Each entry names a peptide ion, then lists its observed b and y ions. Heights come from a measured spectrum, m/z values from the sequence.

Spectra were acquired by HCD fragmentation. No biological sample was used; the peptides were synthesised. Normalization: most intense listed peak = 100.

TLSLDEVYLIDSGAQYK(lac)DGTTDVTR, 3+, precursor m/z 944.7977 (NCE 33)
175.119 28 y1
215.139 22 b2
276.167 20 y2
302.171 9 b3
375.235 27 y3
490.262 18 y4
530.282 7 b5
591.310 21 y5
678.326 4 y11++
692.357 8 y6
749.379 78 y7
758.393 7 b7
864.406 100 y8
921.456 9 b8
1034.540 10 b9
1064.522 61 y9
1209.569 10 y21++
1227.585 59 y10
1229.579 12 b22++
1355.644 20 y11
1426.681 7 y12
1483.702 8 y13
1570.734 8 y14
1685.761 9 y15

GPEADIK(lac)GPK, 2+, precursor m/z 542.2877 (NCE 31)
147.113 60 y1
155.081 100 b2
244.166 55 y2
284.124 33 b3
301.187 32 y3
355.161 13 b4
365.211 5 y6++
400.729 3 y7++
470.188 8 b5
501.303 32 y4
513.777 43 y9++
583.272 3 b6
614.387 20 y5
729.414 55 y6
783.388 1 b7
800.451 83 y7
840.410 2 b8
929.494 59 y8
937.463 4 b9
1026.547 1 y9

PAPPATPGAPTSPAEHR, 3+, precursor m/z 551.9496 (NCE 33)
169.097 29 b2
175.119 31 y1
266.150 19 b3
305.159 44 y5++
312.178 27 y2
348.675 15 y6++
399.199 3 y7++
434.240 9 b5
441.220 9 y3
447.725 34 y8++
483.244 3 y9++
512.258 18 y4
535.287 24 b6
560.281 12 y11++
609.310 100 y5
610.805 2 y12++
632.340 16 b7
689.362 13 b8
694.849 3 y14++
696.342 51 y6
743.376 26 y15++
760.399 20 b9
797.390 41 y7
857.452 2 b10
894.443 72 y8
965.480 2 y9
1022.501 9 y10
1119.554 19 y11

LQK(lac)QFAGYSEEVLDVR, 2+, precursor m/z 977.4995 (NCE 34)
175.119 24 y1
242.150 13 b2
274.187 100 y2
389.214 7 y3
442.266 18 b3
502.298 5 y4
570.325 2 b4
601.367 8 y5
717.393 2 b5
730.409 6 y6
859.452 5 y7
946.484 15 y8
1109.547 9 y9
1166.569 43 y10
1237.606 31 y11
1384.674 34 y12
1512.733 13 y13
1712.849 6 y14

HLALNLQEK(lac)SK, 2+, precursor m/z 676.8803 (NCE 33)
147.113 11 y1
234.145 18 y2
251.150 96 b2
322.187 19 b3
434.261 28 y3
435.271 11 b4
549.314 7 b5
563.304 13 y4
608.351 6 y10++
662.398 8 b6
691.362 11 y5
790.457 4 b7
804.446 11 y6
918.489 26 y7
919.500 18 b8
1031.573 25 y8
1102.610 100 y9
1119.616 8 b9
1206.648 4 b10
1215.694 32 y10

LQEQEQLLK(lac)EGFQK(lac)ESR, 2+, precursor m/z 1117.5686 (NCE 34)
175.119 26 y1
242.150 45 b2
262.151 25 y2
371.193 24 b3
391.194 15 y3
499.251 15 b4
591.310 21 y4
628.294 13 b5
719.368 16 y5
756.352 8 b6
866.437 15 y6
869.436 7 b7
923.458 78 y7
1052.501 87 y8
1252.617 100 y9
1365.701 79 y10
1478.785 47 y11
1606.844 21 y12
1735.886 11 y13
1863.945 7 y14

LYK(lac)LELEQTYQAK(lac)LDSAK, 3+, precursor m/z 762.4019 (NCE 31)
147.113 33 y1
218.150 12 y2
277.155 8 b2
305.182 35 y3
360.202 3 b5++
367.208 4 y6++
402.727 8 y7++
416.744 1 b6++
420.209 37 y4
466.756 3 y8++
477.271 64 b3
481.266 7 b7++
533.293 40 y5
545.295 1 b8++
548.288 7 y9++
590.355 20 b4
595.819 10 b9++
662.841 1 y11++
677.350 1 b10++
719.397 45 b5
733.409 48 y6
804.446 100 y7
832.482 32 b6
876.956 1 b13++
932.505 53 y8
933.498 27 b14++
961.524 10 b7
1034.528 1 b16++
1089.583 4 b8
1095.568 40 y9
1190.630 6 b9
1196.616 19 y10
1324.674 6 y11
1453.717 1 y12
1552.789 1 b12
1695.844 1 y14

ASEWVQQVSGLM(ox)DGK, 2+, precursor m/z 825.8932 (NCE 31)
147.113 23 y1
204.134 38 y2
288.119 65 b3
319.161 19 y3
362.171 2 y7++
466.197 35 y4
474.198 36 b4
573.267 36 b5
579.281 29 y5
636.302 40 y6
682.337 12 y12++
701.325 7 b6
723.334 100 y7
822.403 63 y8
928.452 9 b8
950.461 47 y9
1078.520 43 y10
1177.588 36 y11
1363.667 17 y12
1579.742 1 y14

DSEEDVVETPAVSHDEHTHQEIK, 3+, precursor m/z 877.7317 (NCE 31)
147.113 21 y1
203.066 16 b2
260.197 11 y2
332.109 31 b3
389.239 6 y3
461.151 38 b4
517.298 19 y4
576.178 49 b5
637.300 8 y10++
654.357 9 y5
675.247 9 b6
730.350 8 y12++
748.331 7 b14++
755.405 15 y6
765.868 3 y13++
774.315 1 b7
814.395 100 y14++
864.919 62 y15++
929.440 42 y16++
978.974 83 y17++
1021.506 11 y8
1028.508 14 y18++
1086.022 26 y19++
1136.533 3 y9
1150.543 12 y20++
1273.592 3 y10
1360.624 10 y11
1459.692 2 y12
1495.655 2 b14
1627.782 17 y14

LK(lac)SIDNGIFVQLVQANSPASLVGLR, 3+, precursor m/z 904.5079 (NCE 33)
175.119 41 y1
201.123 6 b3++
288.203 5 y2
314.207 35 b2
345.224 30 y3
401.239 14 b3
444.293 15 y4
514.324 6 b4
557.377 6 y5
580.322 26 b10++
644.409 15 y6
715.446 5 y7
812.499 73 y8
899.531 39 y9
1013.574 84 y10
1084.611 88 y11
1159.636 7 b10
1212.660 100 b23++
1212.670 100 y12
1311.738 42 y13
1424.822 12 y14
1552.881 9 y15

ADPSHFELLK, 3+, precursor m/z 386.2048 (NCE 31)
147.113 49 y1
187.071 43 b2
260.197 11 y2
325.200 4 y5++
373.281 10 y3
393.729 32 y6++
437.245 15 y7++
449.209 1 b8++
485.771 100 y8++
502.324 4 y4
508.215 1 b5
543.285 11 y9++
649.392 22 y5
655.283 1 b6
784.326 1 b7
786.451 17 y6
873.483 24 y7

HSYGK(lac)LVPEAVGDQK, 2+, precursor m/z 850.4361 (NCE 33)
147.113 16 y1
225.098 58 b2
275.171 19 y2
388.162 10 b3
390.198 7 y3
445.183 6 b4
447.220 35 y4
546.288 13 y5
617.325 21 y6
645.299 23 b5
758.383 40 b6
843.421 100 y8
857.452 57 b7
942.489 13 y9
1055.573 8 y10
1083.547 5 b9
1154.584 8 b10
1253.652 6 b11
1312.711 5 y12
1475.774 9 y13
1562.806 6 y14